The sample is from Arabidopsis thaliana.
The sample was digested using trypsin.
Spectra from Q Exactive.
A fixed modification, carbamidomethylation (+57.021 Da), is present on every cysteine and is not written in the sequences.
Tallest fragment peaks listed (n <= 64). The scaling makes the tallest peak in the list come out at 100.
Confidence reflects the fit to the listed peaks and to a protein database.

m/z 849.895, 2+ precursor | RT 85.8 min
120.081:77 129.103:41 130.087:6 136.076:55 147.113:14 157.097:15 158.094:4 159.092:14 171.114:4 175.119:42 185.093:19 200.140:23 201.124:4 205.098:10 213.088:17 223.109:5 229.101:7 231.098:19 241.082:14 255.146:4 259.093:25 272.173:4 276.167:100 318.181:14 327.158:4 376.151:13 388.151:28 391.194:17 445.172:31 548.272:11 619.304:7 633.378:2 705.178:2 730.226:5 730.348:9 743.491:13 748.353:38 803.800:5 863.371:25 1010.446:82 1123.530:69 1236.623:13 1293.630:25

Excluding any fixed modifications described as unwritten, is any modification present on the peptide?
No, there is none to report.

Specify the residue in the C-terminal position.
Arginine, symbol R.

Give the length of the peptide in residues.
The peptide is 14 residues long.

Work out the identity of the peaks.
175.119 (y1), 276.167 (y2), 391.194 (y3), 619.304 (y5), 748.353 (y6), 863.371 (y7), 1010.446 (y8), 1123.530 (y9), 1236.623 (y10), 1293.630 (y11), 259.093 (b2), 158.094 (y1-NH3), 730.348 (y6-H2O), 241.082 (b2-H2O), 388.151 (b3-H2O), 445.172 (b4-H2O), 231.098 (a2), 171.114 (internal GL), 205.098 (internal FG), 318.181 (internal FGL), 120.081 (immonium F)

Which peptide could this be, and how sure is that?
EEFGLIFDELDDTR - 0.99